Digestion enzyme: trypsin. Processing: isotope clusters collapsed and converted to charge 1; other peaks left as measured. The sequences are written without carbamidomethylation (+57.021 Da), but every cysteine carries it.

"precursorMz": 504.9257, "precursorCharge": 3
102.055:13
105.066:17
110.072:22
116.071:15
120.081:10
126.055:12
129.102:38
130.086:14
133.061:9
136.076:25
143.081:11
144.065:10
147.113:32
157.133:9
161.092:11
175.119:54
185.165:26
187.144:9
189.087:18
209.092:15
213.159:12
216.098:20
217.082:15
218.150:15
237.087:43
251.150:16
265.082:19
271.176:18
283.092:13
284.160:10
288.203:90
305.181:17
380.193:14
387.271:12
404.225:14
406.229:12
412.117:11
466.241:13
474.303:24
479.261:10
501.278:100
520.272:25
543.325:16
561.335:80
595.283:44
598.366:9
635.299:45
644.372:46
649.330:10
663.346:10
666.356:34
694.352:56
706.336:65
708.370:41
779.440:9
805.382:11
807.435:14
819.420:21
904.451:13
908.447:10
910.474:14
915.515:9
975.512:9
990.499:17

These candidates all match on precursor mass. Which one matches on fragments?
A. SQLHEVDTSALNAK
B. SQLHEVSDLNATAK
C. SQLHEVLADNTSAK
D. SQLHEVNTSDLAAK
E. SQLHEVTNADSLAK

The answer is C, SQLHEVLADNTSAK.

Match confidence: 0.99
Labelled peaks: y1 +K (147.113) | y2 +A (218.150) | y3 +S (305.181) | y4 +T (406.229) | y5 +N (520.272) | y6 +D (635.299) | y7 +A (706.336) | y8 +L (819.420) | b2 +SQ (216.098) | b4 +LH (466.241) | b5 +E (595.283) | b6 +V (694.352) | b7 +L (807.435) | b7++ (404.225) | y1-H2O (129.102) | y1-NH3 (130.086) | a6 (666.356) | a7 (779.440) | int. LHE (380.193) | int. LHEV (479.261) | immonium E (102.055) | immonium H (110.072)